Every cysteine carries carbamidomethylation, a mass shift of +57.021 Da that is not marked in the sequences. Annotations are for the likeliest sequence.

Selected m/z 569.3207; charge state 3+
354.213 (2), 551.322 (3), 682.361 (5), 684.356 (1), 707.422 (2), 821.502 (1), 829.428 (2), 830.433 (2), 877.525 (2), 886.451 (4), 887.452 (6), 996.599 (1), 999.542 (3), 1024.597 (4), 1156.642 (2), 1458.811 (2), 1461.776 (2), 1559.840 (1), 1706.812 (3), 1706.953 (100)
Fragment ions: 551.322 (y5) | 682.361 (y6) | 829.428 (y7) | 886.451 (y8) | 999.542 (y9) | 707.422 (b5) | 354.213 (b5^2+) | 877.525 (b7) | 1024.597 (b8) | 1559.840 (b13) | 996.599 (a8)
Suggested sequence: KHNLK[+86.0368]LGFMSAFVK
Est. probability: 20%
Alternatives: K[+86.0368]HNLKLGFMSAFVK, probability 15%; something else, probability 65%
These differ only in where the modification sits.
Precursor neutral mass: 1704.940 Da

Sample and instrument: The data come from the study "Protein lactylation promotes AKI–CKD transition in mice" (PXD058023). Sample source (organism): Mus musculus. Sample details: material: kidney. Digested with trypsin. What were the spectra measured on? timsTOF Pro. Processing: isotope clusters collapsed and converted to charge 1; other peaks left as measured.